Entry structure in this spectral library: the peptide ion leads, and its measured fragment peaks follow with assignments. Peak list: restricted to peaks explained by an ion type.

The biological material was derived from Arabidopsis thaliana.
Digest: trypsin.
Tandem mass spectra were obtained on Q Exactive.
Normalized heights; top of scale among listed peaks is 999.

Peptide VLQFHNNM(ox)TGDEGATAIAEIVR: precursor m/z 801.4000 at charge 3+
516.3240	172	y4
587.3586	662	y5
700.4395	797	y6
730.3186	117	b13++
739.3936	71	b6
756.8378	52	b14-H2O++
771.4785	838	y7
807.8545	53	b15-NH3++
853.4356	87	b7
872.5249	999	y8
943.5619	304	y9
982.5677	95	y10-H2O
1000.5997	634	y10
1095.5302	88	y20++
1101.5295	126	b9
1129.6206	220	y11
1301.6870	355	y13
Assignment confidence: very high, 99%

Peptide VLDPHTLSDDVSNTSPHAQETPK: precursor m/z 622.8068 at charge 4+
405.7078	132	y7++
454.2387	291	y8++
548.2713	116	y10++
605.3051	122	y11++
648.8156	410	y12++
673.3558	234	y6
688.6642	252	y19+++
698.3507	108	y13++
721.0159	438	y20+++
810.4080	218	y7
856.8914	178	y16++
907.4656	999	y8
954.9514	130	y18-H2O++
963.9589	185	y18++
994.4983	479	y9
1093.5228	560	b10
1095.5314	172	y10
1296.6320	313	y12
Assignment confidence: very high, 99%

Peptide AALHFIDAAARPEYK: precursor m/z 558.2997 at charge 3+
365.2312	276	a4
393.2296	209	b4
398.2215	141	int(LHF)
453.2503	384	y8++
473.2439	876	y12+++
536.2741	148	y4
540.2914	179	b5
567.3032	333	y10++
640.8388	587	y11++
682.3602	534	b13++
709.3700	641	y12++
763.4180	250	y6
768.4044	135	b7
834.4462	321	y7
1020.5146	999	y9
1133.5957	395	y10
Assignment confidence: very high, 99%

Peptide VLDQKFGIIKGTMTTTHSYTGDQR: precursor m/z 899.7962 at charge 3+
303.1814	412	y2
731.4134	123	b6
739.3400	175	y6
778.3472	141	y14++
826.3737	454	y7
829.0774	186	y22+++
842.3888	252	y15++
866.7787	149	y23+++
893.7845	356	precursor-H2O+++
963.4351	439	y8
983.9911	473	y18++
1048.5049	174	y19-H2O++
1057.5182	999	y19++
1064.4797	235	y9
1121.5695	307	y20++
1165.5306	191	y10
1189.5886	147	b22-NH3++
1198.1055	504	b22++
1243.1179	257	y22++
1266.5754	303	y11
1397.6158	160	y12
1498.6617	157	y13
1555.6879	695	y14
1683.7869	285	y15
1734.9363	115	b16
Assignment confidence: very high, 99%